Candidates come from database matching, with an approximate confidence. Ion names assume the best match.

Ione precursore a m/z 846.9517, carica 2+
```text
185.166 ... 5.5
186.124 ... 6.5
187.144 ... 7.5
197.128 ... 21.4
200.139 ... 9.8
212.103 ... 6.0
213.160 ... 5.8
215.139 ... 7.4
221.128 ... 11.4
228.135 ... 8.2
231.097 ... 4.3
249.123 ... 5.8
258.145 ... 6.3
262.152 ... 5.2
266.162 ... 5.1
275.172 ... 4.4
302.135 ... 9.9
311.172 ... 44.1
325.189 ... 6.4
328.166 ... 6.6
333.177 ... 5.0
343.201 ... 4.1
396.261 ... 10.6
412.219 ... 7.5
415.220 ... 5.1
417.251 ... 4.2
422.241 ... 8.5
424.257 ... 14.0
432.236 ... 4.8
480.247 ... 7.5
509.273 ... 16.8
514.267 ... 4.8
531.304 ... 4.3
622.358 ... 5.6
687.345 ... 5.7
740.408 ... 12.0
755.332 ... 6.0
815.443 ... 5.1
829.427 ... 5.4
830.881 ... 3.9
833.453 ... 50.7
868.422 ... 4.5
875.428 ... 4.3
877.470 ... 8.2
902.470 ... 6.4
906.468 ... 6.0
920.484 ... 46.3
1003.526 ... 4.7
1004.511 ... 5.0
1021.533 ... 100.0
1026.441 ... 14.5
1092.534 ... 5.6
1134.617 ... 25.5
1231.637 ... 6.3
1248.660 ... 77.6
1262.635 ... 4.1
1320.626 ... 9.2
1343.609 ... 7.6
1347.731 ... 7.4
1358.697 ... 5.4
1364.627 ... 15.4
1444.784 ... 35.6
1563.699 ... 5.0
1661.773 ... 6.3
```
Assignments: 275.172 y2 +QK, 422.241 y3 +F, 509.273 y4 +S, 622.358 y5 +L, 833.453 y7 +PN, 920.484 y8 +S, 1021.533 y9 +T, 1134.617 y10 +I, 1248.660 y11 +N, 1347.731 y12 +V, 1444.784 y13 +P, 249.123 b2 +FT, 258.145 y2-17, 815.443 y7-18, 902.470 y8-18, 1003.526 y9-18, 1004.511 y9-17, 1231.637 y11-17, 328.166 b3-18, 221.128 a2, 187.144 internal-IT-28, 197.128 internal-PV, 200.139 internal-NI-28, 212.103 internal-PN, 215.139 internal-IT, 228.135 internal-NI, 311.172 internal-PVN, 325.189 internal-PNL, 412.219 internal-TPVN, 424.257 internal-PVNI, 687.345 internal-PNLSFQ
Best hit: FTPVNITSPNLSFQK
Confidence in the match: 0.99
Formula: C78H121N19O23
Precursor error: +0.3 ppm
Explained intensity: 73%
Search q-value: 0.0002
Protein match: Inositol hexakisphosphate and diphosphoinositol-pentakisphosphate kinase (VIP1, Q06685)
Location: 1100-1114
Neutral mass: 1691.889 Da
Residues the ladder does not order: F1-T2, P9-N10, Q14-K15

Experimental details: Sampled organism(s): Saccharomyces cerevisiae. Digestion: trypsin. Measurements were performed with Orbitrap Fusion Lumos as the instrument. Fragment m/z values are singly charged equivalents where a charge could be assigned, and as recorded otherwise.